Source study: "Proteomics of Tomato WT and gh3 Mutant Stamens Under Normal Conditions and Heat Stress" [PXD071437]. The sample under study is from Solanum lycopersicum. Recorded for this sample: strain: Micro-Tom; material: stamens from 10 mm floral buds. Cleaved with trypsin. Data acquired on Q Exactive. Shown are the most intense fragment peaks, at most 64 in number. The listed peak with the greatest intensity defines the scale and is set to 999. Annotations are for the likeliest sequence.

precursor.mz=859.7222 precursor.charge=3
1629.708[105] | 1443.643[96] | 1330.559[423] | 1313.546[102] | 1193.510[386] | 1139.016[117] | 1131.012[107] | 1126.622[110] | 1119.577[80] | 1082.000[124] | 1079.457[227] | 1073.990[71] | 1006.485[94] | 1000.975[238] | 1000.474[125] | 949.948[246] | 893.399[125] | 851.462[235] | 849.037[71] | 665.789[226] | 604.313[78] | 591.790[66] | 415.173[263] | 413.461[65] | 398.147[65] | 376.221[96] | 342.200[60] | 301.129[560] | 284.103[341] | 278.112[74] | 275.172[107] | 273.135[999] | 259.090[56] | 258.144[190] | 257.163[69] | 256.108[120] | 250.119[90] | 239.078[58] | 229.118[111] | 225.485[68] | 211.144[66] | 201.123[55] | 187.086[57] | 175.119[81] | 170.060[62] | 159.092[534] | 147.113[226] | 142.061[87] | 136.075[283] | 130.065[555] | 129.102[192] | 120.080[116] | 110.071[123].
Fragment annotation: imm(H) at 110.071, y1-H2O+ at 129.102, imm(Y) at 136.075, y1+ at 147.113, imm(W) at 159.092, NY-CO internal at 250.119, y2-H2O+ at 257.163, y2-NH3+ at 258.144, a2+ at 273.135, y2+ at 275.172, NY internal at 278.112, b2-NH3+ at 284.103, b2+ at 301.129, y3+ at 376.221, b3-NH3+ at 398.147, b3+ at 415.173, y11++ at 665.789, y7+ at 893.399, y17++ at 949.948, y18++ at 1000.474, y18++ M+1 at 1000.975, y9+ at 1079.457, y19++ at 1082.000, y20++ at 1139.016, y10+ at 1193.510, y11-NH3+ at 1313.546, y11+ at 1330.559, y12+ at 1443.643, y14+ at 1629.708
Potential peptides:
  NWNYTGLVDAIHNGEGNC(+57.02)WTQK	near certain
Mods: carbamidomethylation on C18
Chemical formula: C112H161N33O36S
Calculated monoisotopic mass: 2576.1503 Da
Explained intensity: 73%
Bonds covered: 13 of 21
From protein: pyruvate decarboxylase (LOC101254910, A0A3Q7H1V5)
Protein positions: 535-556
Protein's organism: Solanum lycopersicum
Precursor neutral mass: 2576.145 Da
Order not shown by the fragments: N1-W2, G6-V8, D9-A10, G14-E15, G16-W19